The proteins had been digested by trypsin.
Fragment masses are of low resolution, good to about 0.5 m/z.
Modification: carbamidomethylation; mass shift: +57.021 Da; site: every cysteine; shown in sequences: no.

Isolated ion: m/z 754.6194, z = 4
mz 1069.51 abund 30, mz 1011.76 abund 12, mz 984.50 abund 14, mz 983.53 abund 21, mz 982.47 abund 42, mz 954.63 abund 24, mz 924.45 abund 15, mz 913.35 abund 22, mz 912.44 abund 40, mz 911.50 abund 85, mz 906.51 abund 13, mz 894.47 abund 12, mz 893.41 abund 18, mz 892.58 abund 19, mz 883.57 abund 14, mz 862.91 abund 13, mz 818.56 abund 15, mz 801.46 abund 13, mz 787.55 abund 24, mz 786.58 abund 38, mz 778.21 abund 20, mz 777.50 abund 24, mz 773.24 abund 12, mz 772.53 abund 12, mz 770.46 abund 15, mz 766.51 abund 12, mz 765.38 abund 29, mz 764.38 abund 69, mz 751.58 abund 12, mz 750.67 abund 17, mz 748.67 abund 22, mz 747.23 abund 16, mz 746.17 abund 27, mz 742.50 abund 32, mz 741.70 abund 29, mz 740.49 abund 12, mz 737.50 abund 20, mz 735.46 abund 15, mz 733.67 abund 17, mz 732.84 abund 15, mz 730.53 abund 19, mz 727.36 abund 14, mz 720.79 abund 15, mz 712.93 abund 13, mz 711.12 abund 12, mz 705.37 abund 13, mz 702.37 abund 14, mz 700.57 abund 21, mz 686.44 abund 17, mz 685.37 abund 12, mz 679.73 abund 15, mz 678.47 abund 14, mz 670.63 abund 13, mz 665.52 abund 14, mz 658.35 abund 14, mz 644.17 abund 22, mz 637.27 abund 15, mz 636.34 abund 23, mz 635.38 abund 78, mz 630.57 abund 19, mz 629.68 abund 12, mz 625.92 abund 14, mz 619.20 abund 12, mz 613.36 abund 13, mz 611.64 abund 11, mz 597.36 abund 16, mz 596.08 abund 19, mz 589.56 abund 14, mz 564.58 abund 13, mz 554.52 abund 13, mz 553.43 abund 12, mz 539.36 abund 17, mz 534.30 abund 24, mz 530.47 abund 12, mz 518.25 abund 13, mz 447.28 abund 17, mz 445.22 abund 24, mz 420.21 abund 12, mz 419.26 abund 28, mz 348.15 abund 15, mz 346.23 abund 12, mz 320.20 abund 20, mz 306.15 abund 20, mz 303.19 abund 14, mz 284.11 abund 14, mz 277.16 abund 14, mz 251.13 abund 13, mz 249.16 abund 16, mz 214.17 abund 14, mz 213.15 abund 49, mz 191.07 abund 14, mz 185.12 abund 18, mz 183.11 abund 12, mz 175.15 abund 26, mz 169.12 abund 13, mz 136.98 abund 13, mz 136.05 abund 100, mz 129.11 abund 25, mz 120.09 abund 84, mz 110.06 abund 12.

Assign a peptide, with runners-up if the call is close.
YRPTKNYLSYLTAPDYSAFETDIMR 99%

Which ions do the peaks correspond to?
{"120.09": "immonium F", "136.05": "immonium Y", "175.15": "y1", "303.19": "b2-NH3", "306.15": "y2", "320.20": "b2", "419.26": "y3", "518.25": "b4", "534.30": "y4", "635.38": "y5", "636.34": "y5+i", "700.57": "b11(2+)", "764.38": "y6", "765.38": "y6+i", "786.58": "b13(2+)", "892.58": "b15(2+)", "906.51": "b7-NH3", "911.50": "y7", "912.44": "y7+i", "982.47": "y8", "983.53": "y8+i", "1069.51": "y9"}

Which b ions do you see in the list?
b2, b4, b11, b13 and b15.